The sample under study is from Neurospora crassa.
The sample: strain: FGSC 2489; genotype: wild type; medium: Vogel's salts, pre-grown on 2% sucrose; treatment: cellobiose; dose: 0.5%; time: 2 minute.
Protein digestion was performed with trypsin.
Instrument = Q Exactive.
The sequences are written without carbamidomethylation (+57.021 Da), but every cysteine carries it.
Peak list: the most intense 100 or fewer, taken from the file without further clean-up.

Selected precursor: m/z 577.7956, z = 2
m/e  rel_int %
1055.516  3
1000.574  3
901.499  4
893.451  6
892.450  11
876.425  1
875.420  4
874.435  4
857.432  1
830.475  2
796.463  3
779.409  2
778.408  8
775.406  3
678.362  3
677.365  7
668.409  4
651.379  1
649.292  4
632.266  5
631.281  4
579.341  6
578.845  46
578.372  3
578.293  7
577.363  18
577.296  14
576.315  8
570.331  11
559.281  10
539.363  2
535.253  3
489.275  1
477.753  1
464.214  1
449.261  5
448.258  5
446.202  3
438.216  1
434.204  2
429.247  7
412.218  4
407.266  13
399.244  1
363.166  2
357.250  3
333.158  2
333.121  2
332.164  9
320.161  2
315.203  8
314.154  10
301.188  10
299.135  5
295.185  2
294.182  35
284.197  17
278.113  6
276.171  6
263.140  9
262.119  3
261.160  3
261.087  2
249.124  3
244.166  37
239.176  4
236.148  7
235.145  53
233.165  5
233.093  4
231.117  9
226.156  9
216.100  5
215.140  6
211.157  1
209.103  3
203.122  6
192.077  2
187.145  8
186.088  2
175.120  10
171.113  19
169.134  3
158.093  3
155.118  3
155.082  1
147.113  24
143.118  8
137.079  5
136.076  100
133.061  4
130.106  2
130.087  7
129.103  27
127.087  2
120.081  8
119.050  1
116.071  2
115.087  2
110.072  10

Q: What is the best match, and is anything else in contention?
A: VYNTTFNAPK
Certainty: 0.99
Close rivals: none in contention

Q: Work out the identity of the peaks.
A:
y1 147.113
y2 244.166
y3 315.203
y4 429.247
y6 677.365
y7 778.408
y8 892.450
y9 1055.516
b2 263.140
y1-H2O 129.103
y1-NH3 130.087
y2-H2O 226.156
y4-NH3 412.218
y5-NH3 559.281
y8-H2O 874.435
y8-NH3 875.420
y8-NH3++ 438.216
a2 235.145
int. NA-CO 158.093
int. NA 186.088
int. NT 216.100
int. TF 249.124
int. FN 262.119
int. YN 278.113
int. FNA 333.158
int. TFN 363.166
int. TFNA 434.204
int. NTTF 464.214
Imm-F 120.081
Imm-Y 136.076
y1-H2O isotope 130.106
Imm-Y isotope 137.079
a2 isotope 236.148
y6 isotope 678.362
y7 isotope 779.409
y8-NH3 isotope 876.425
y8 isotope 893.451

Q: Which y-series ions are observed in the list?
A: y1, y2, y3, y4, y6, y7, y8 and y9.